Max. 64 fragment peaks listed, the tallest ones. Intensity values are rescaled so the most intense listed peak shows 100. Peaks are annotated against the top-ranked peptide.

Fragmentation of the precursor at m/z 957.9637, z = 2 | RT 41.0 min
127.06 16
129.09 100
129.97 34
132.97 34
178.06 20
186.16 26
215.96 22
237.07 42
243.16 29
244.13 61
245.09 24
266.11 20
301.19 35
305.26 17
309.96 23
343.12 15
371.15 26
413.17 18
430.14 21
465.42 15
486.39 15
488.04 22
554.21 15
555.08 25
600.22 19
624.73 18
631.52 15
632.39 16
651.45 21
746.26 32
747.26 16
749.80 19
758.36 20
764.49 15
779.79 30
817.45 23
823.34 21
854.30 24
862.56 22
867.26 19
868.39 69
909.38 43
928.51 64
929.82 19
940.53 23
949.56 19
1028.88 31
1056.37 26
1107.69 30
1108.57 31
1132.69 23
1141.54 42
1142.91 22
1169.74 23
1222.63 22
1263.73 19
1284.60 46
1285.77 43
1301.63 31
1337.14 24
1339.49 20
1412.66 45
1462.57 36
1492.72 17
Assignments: y5 at 631.52 | y6 at 746.26 | b8 at 909.38 | b9 at 1056.37 | b11 at 1284.60 | b12 at 1412.66 | y1-H2O at 129.09 | y2-NH3 at 243.16 | y3-H2O at 371.15 | y10-H2O at 1132.69 | a2 at 237.07 | b11 iso1 at 1285.77
Sequence: TYDRDNSGFIDKNELK - 0.90
Mods: none
Molecular formula: C82H127N23O30
Protein match: Programmed cell death protein 6 (pdcd6, Q7T3D5)
Protein positions: 95-110
Taxon: Danio rerio
Precursor neutral mass: 1913.913 Da
Stretches of unproven order: T1-G8, N13-K16

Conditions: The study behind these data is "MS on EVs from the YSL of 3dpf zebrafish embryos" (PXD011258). The specimen is from Danio rerio. The peptides result from digestion with trypsin. The mass spectrometer used was LTQ Orbitrap, with HCD as the fragmentation method. Expect fragment mass errors of up to 0.5 m/z.